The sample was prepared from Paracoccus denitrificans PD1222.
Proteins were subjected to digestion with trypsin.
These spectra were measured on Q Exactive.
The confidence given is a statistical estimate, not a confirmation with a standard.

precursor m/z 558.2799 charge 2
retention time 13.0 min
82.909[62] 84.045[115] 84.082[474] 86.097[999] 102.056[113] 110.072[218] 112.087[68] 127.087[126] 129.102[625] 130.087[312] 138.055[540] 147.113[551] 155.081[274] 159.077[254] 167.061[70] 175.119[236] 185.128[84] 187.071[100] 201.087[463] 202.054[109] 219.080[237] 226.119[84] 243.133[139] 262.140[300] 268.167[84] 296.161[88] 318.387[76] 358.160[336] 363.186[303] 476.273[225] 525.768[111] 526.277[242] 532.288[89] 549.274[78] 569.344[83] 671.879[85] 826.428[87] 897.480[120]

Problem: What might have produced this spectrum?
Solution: AM(+15.99)ANHVLTDK
Confidence in the match: confident

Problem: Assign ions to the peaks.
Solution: 84.082 K-NH3 immonium; 86.097 L/I immonium; 110.072 H immonium; 129.102 y(1)-H2O; 130.087 y(1)-NH3; 147.113 y(1); 155.081 b(2)-CH4SO; 219.080 b(2); 226.119 b(3)-CH4SO; 262.140 y(2); 363.186 y(3); 476.273 y(4); 526.277 parent-CH4SO^2+; 549.274 parent-H2O^2+; 897.480 y(8)

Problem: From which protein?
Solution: Probable transaldolase (tal, A1B4Z2), residues 191 to 200.